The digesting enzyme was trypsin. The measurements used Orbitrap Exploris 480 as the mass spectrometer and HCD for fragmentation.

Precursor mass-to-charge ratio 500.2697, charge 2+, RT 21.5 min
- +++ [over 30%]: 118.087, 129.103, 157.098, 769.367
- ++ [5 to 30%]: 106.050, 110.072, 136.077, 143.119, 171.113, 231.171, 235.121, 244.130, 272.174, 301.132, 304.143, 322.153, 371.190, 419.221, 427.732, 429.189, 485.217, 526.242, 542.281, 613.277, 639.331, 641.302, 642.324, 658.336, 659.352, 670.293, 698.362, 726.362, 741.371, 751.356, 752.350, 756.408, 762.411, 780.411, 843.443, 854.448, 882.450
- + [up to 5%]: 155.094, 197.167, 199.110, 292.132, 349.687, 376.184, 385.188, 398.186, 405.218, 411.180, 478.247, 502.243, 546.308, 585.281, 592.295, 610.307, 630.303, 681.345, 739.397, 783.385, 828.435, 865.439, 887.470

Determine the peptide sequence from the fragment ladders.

In neutral form, the 2+ precursor at m/z 500.2697 has a mass of 998.525 Da.

Start at 19.018 (water plus a proton) and follow the y series from the C-terminus:
y1 118.087: +99.069 = V
y2 231.171: +113.084 = L/I
y ion 659.352: +428.181 = an unread stretch
y ion 756.408: +97.056 = P
y ion 843.443: +87.035 = S
Remainder from the last y ion to MH+: 156.09 = maybe R, or G + V; order not shown

For the b series, read from the N-terminus and start from a proton (1.007):
b ion 157.098: +156.091 = maybe R, or G + V; order not shown
b ion 244.130: +87.032 = S
b ion 478.247: +234.117 = maybe A + Y, or F + S, or H + P; order not shown
b ion 641.302: +163.055 = Y
b ion 769.367: +128.065 = Q
b ion 882.450: +113.083 = L/I
Remaining mass between the last b ion and MH+ - H2O: 99.07 = V

Across the two ladders, b 478.247 to the complement of y 659.352: 137.06 = H

Together the steps give (156.091 Da)SPHYQLV, with each open stretch written as its mass. Mass does not tell L from I, so L stands for either.

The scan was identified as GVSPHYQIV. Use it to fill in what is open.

156.091 = GV (calculated 156.090)
Whole peptide: calculated 998.519 Da, measured 998.525.

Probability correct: 99%
Peak annotations: 110.072 -> imm H | 118.087 -> y1+ | 129.103 -> a2+ | 136.077 -> imm Y | 157.098 -> b2+ | 231.171 -> y2+ | 235.121 -> int PH | 244.130 -> b3+ | 292.132 -> int YQ | 301.132 -> int HY | 304.143 -> int SPH-H2O | 322.153 -> int SPH | 376.184 -> b7-H2O++ | 385.188 -> b7++ | 398.186 -> int PHY | 405.218 -> int YQI | 429.189 -> int HYQ | 478.247 -> b5+ | 485.217 -> int SPHY | 526.242 -> int PHYQ | 639.331 -> int PHYQI | 641.302 -> b6+ | 642.324 -> y5-NH3+ | 659.352 -> y5+ | 741.371 -> a7+ | 751.356 -> b7-H2O+ | 756.408 -> y6+ | 769.367 -> b7+ | 843.443 -> y7+ | 882.450 -> b8+